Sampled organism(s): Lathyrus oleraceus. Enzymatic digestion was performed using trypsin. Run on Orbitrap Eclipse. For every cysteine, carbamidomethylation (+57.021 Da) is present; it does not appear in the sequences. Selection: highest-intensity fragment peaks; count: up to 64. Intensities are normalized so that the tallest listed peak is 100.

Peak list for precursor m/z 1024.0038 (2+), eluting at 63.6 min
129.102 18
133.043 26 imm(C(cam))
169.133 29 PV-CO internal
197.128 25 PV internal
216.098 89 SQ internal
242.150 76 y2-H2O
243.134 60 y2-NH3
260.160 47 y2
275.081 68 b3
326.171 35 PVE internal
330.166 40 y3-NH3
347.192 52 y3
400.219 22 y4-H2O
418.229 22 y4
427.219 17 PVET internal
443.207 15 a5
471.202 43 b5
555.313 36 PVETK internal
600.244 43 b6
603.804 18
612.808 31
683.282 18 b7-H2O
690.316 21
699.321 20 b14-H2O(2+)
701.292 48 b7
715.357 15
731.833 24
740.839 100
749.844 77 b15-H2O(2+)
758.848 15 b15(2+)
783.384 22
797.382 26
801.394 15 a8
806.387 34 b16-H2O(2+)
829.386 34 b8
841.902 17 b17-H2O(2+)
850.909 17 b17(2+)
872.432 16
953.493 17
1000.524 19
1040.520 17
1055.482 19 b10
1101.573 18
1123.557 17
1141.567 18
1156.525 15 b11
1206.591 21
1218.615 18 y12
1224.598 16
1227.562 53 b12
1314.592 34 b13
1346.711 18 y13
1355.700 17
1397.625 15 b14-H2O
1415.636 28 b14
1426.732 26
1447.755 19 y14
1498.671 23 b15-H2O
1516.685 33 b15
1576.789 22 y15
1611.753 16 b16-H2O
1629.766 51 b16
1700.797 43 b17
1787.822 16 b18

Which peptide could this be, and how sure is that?
GGCPVETKPETASTTLASQL
Reliability: confident

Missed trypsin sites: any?
No, none.

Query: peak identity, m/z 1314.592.
Peak m/z 1314.592 -> b13: the first 13 residues (GGCPVETKPETAS), charge 1+.

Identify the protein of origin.
signal peptidase I (KIW84_070406, A0A9D4ZUE7, Pisum sativum), residues 291 to 310.

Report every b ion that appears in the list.
b3, b5, b6, b7, b8, b10, b11, b12, b13, b14, b15, b16, b17 and b18.